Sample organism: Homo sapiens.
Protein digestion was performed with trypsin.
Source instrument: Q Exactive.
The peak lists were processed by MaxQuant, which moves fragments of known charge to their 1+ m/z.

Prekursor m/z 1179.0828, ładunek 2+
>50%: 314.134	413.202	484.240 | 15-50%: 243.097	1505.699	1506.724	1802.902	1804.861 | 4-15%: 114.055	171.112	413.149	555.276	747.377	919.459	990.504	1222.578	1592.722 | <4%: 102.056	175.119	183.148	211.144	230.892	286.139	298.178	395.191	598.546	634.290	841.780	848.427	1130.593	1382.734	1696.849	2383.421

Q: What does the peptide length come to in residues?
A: The peptide has 22 residues.

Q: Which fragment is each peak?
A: y1 +R 175.12; y5 634.29; y6 +I 747.38; y7 +T 848.43; y8 +A 919.46; y9 +A 990.50; y11 +TM 1222.58; y16 1802.90; b1 +[+42.0106]-A 114.06; b2 +E 243.10; b3 +A 314.13; b4 +V 413.20; b5 +A 484.24; b6 +A 555.28; b4-H2O 395.19; a3 286.14; internal-AV 171.11; internal-PI-CO 183.15; internal-PI 211.14; internal-PIS 298.18; immonium E 102.06

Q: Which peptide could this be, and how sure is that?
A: [+42.0106]-AEAVAAPISPWTMAATIQAMER, probability 99%

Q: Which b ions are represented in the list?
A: b1, b2, b3, b4, b5 and b6.

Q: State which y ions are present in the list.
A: y1, y5, y6, y7, y8, y9, y11 and y16.